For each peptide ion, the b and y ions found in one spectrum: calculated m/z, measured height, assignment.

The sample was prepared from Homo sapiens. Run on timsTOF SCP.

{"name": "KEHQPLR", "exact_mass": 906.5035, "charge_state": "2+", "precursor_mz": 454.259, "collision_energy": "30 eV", "peaks": [[385.256,85,"y3"],[395.204,22,"b3"],[513.314,100,"y4"],[523.262,38,"b4"],[620.315,20,"b5"],[650.373,49,"y5"],[733.399,39,"b6"],[779.416,23,"y6"]]}

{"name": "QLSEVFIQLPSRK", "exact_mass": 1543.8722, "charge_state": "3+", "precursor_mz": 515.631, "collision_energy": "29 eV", "peaks": [[242.150,81,"b2"],[364.724,78,"y6^2+"],[390.246,48,"y3"],[458.225,65,"b4"],[487.299,88,"y4"],[494.801,75,"y8^2+"],[557.293,34,"b5"],[600.383,100,"y5"],[652.372,44,"y11^2+"],[704.361,49,"b6"],[728.441,31,"y6"],[841.525,40,"y7"],[945.504,42,"b8"],[988.594,27,"y8"]]}

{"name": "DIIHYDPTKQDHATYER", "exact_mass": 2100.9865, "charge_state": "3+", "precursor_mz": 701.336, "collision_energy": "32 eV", "peaks": [[304.162,50,"y2"],[388.688,81,"y6^2+"],[467.225,73,"y3"],[479.261,42,"b4"],[510.231,70,"y8^2+"],[542.277,100,"b9^2+"],[568.273,31,"y4"],[574.278,72,"y9^2+"],[639.310,52,"y5"],[642.325,64,"b5"],[673.328,14,"y11^2+"],[732.349,80,"b12^2+"],[757.352,65,"b6"],[776.369,29,"y6"],[812.374,87,"y13^2+"],[880.903,65,"y14^2+"],[891.396,37,"y7"],[937.445,60,"y15^2+"],[955.452,52,"b8"],[964.445,52,"b16^2+"],[1019.454,74,"y8"]]}

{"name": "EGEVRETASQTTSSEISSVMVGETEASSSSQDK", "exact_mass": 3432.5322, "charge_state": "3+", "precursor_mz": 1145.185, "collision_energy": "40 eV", "peaks": [[286.145,85,"b5^2+"],[477.230,61,"y4"],[564.262,64,"y5"],[651.294,94,"y6"],[728.317,74,"y14^2+"],[738.326,30,"y7"],[777.851,82,"y15^2+"],[801.374,9,"b7"],[809.364,93,"y8"],[853.397,51,"b16^2+"],[864.883,72,"y17^2+"],[938.406,50,"y9"],[1072.979,91,"y21^2+"],[1105.018,66,"b21^2+"],[1133.529,83,"b22^2+"],[1168.496,45,"y11"],[1198.050,73,"b23^2+"],[1348.614,100,"b26^2+"],[1455.627,41,"y14"],[1554.695,7,"y15"]]}

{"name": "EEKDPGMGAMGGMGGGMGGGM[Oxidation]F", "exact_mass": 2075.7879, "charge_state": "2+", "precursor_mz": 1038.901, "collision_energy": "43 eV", "peaks": [[387.187,65,"b3"],[427.165,76,"y4"],[484.186,50,"y5"],[502.214,54,"b4"],[656.289,59,"b6"],[786.291,100,"y9"],[787.329,66,"b7"],[844.351,45,"b8"],[974.353,42,"y11"],[1031.374,86,"y12"],[1162.415,53,"y13"]]}

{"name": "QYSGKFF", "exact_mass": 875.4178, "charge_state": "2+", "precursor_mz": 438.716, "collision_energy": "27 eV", "peaks": [[292.129,53,"b2"],[313.155,48,"y2"],[441.250,94,"y3"],[498.271,74,"y4"],[585.303,100,"y5"],[711.346,67,"b6"],[748.366,41,"y6"]]}

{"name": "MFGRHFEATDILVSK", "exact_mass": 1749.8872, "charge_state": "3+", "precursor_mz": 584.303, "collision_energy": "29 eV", "peaks": [[234.145,48,"y2"],[315.152,81,"b5^2+"],[333.213,40,"y3"],[388.232,41,"y7^2+"],[388.687,55,"b6^2+"],[446.297,38,"y4"],[453.208,49,"b7^2+"],[488.727,40,"b8^2+"],[492.239,34,"b4"],[539.250,20,"b9^2+"],[559.381,53,"y5"],[561.806,23,"y10^2+"],[596.764,100,"b10^2+"],[629.298,36,"b5"],[653.306,53,"b11^2+"],[674.408,25,"y6"],[709.848,46,"b12^2+"],[736.896,42,"y13^2+"],[759.382,28,"b13^2+"],[775.456,34,"y7"],[776.366,14,"b6"],[802.898,39,"b14^2+"],[810.431,19,"y14^2+"],[846.493,28,"y8"],[905.409,20,"b7"],[975.536,15,"y9"],[1122.604,34,"y10"],[1192.520,32,"b10"]]}

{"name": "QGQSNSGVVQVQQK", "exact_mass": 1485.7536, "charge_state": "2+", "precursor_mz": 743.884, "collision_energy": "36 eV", "peaks": [[275.171,52,"y2"],[314.146,72,"b3"],[401.178,63,"b4"],[403.230,100,"y3"],[502.298,36,"y4"],[515.221,47,"b5"],[602.253,38,"b6"],[630.357,76,"y5"],[659.274,46,"b7"],[729.425,56,"y6"],[828.494,54,"y7"],[857.411,40,"b9"],[885.515,40,"y8"],[972.547,29,"y9"],[985.470,58,"b10"],[1086.590,53,"y10"],[1173.622,40,"y11"]]}

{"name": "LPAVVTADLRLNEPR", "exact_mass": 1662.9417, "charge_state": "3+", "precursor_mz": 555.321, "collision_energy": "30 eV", "peaks": [[272.172,88,"y2"],[282.181,45,"b3"],[449.267,100,"y7^2+"],[592.823,95,"y10^2+"],[642.357,53,"y11^2+"],[691.891,55,"y12^2+"],[727.410,50,"y13^2+"],[767.430,45,"b8"],[775.936,51,"y14^2+"],[897.526,55,"y7"]]}

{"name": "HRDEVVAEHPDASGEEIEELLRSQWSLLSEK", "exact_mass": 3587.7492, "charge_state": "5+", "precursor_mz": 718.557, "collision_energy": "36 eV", "peaks": [[276.155,30,"y2"],[363.187,62,"y3"],[468.730,74,"b8^2+"],[476.271,71,"y4"],[589.356,51,"y5"],[617.333,38,"y10^2+"],[637.305,23,"b5"],[643.300,65,"b11^2+"],[673.875,100,"y11^2+"],[676.388,59,"y6"],[678.818,78,"b12^2+"],[722.334,85,"b13^2+"],[730.417,41,"y12^2+"],[736.374,76,"b6"],[750.845,80,"b14^2+"],[794.938,61,"y13^2+"],[815.366,80,"b15^2+"],[859.460,70,"y14^2+"],[862.467,68,"y7"],[879.888,71,"b16^2+"],[916.002,98,"y15^2+"],[936.430,49,"b17^2+"],[936.453,48,"b8"],[980.523,54,"y16^2+"],[1073.512,48,"b9"],[1073.555,59,"y18^2+"]]}

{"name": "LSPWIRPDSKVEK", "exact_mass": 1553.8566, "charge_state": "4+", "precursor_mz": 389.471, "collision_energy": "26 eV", "peaks": [[276.155,100,"y2"],[295.679,46,"y5^2+"],[298.176,44,"b3"],[375.224,47,"y3"],[479.769,70,"y8^2+"],[483.264,57,"b8^2+"],[484.255,47,"b4"],[503.319,62,"y4"],[526.780,36,"b9^2+"],[536.311,48,"y9^2+"],[590.827,26,"b10^2+"],[629.351,53,"y10^2+"],[802.430,42,"y7"],[965.520,30,"b8"]]}

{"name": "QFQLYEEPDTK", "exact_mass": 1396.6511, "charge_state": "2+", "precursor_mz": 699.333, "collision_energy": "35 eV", "peaks": [[248.160,49,"y2"],[276.134,69,"b2"],[363.187,70,"y3"],[404.193,51,"b3"],[460.240,100,"y4"],[517.277,52,"b4"],[589.283,53,"y5"],[680.340,26,"b5"],[718.325,77,"y6"],[881.389,74,"y7"],[938.425,57,"b7"],[994.473,41,"y8"],[1122.531,43,"y9"]]}